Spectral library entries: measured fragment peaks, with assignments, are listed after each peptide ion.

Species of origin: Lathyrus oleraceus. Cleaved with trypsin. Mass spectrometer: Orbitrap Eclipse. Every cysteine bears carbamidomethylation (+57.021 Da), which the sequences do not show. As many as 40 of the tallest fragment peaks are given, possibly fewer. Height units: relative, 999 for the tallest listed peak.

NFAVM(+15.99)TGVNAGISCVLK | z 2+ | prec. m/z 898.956
120.080(133) imm. F / 129.102(70) y1-H2O
143.118(61) / 147.113(102) y1
166.086(59) / 234.124(376) a2
245.092(82) b2-NH3 / 247.111(102) int. VM(+15.99)
249.090(87) int. M(+15.99)T / 260.197(98) y2
262.119(885) b2 / 315.145(69) b3-H2O
316.131(100) b3-NH3 / 318.146(82) int. AVM(+15.99)
333.156(999) b3 / 359.268(63) y3
432.225(129) b4 / 519.298(105) y4
606.329(359) y5 / 674.840(92) y13-NH3^2
744.391(75) / 776.434(331) y7
847.470(204) y8 / 881.474(124)
961.515(477) y9 / 1060.581(99) y10
1061.589(136) / 1117.607(379) y11
1118.609(519) y11 iso1 / 1218.652(297) y12
1219.658(611) / 1301.689(127) y13-CH4SO
1302.694(330) / 1348.664(89) y13-NH3
1365.681(152) y13 / 1366.690(435)
1401.762(184) / 1464.775(62)
1465.754(140) / 1472.794(70)
Match probability: 99%

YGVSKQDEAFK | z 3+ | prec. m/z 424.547
119.048(106) / 120.080(260) imm. F
129.101(828) y1-H2O / 130.085(327) y1-NH3
136.075(999) imm. Y / 141.958(82)
142.948(156) / 147.043(112)
147.112(366) y1 / 173.128(95)
175.118(180) / 183.123(225)
216.134(115) int. SK / 216.985(111)
218.149(93) / 288.203(122)
294.181(104) y2 / 311.140(67)
365.218(76) y3 / 366.102(78)
371.203(91) / 375.233(62)
476.740(128) y8^2 / 484.288(134)
486.073(63) / 494.260(69) y4
504.085(106) / 554.786(158) y10^2
557.272(109) / 587.277(184)
603.361(170) / 609.287(90) y5
628.338(62) / 631.355(337)
674.399(244) / 702.394(236)
720.321(81) y6-NH3 / 737.346(177) y6
865.438(65) y7 / 952.473(149) y8
Match probability: 99%

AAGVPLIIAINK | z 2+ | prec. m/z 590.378
86.096(31) imm. L/I / 115.086(86) a2
120.081(40) / 129.102(254) y1-H2O
136.076(34) / 143.082(105) b2
155.082(38) / 183.149(106) int. PL-CO
200.103(414) b3 / 201.124(40)
211.144(121) int. PL / 228.135(25) int. IN
232.075(24) / 253.166(41)
254.151(36) int. GVP / 261.156(69) y2
271.177(482) a4 / 298.214(25) int. IIA
299.172(129) b4 / 324.229(151) int. PLI
374.241(55) y3 / 395.267(70)
409.319(26) / 437.314(87) int. PLII
441.296(235) y8^2 / 445.279(147) y4
480.355(50) / 508.351(300) int. PLIIA
558.362(143) y5 / 593.438(23)
621.435(111) int. PLIIAI / 622.394(24) b7
656.846(24) / 671.447(162) y6
735.477(24) b8 / 784.531(62) y7
864.557(32) y8-NH3 / 881.583(999) y8
922.480(69) / 1037.673(47) y10
Match probability: 99%

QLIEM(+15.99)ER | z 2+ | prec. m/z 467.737
83.060(54) / 84.044(196) imm. E-H2O
84.081(139) / 86.096(999) imm. L/I
101.071(58) a1 / 120.081(88)
129.065(63) / 129.102(201)
130.086(67) / 136.076(86)
147.113(74) / 157.097(65)
175.119(292) y1 / 185.092(53)
196.145(428) / 197.129(380)
199.180(59) / 214.155(313) a2
215.139(64) / 224.140(254) b2-H2O
242.150(80) b2 / 304.162(132) y2
319.175(78) / 337.223(54) b3-H2O
347.166(81) y5^2 / 387.200(156) y3-CH4SO
426.733(644) / 435.727(82)
451.199(269) y3 / 458.733(683) p-H2O^2
498.232(132) / 516.242(563) y4-CH4SO
562.230(127) y4-H2O / 580.240(738) y4
629.326(634) y5-CH4SO / 637.343(194)
693.323(514) y5 / 742.408(84) y6-CH4SO
750.384(62) / 821.406(61)
Match probability: 99%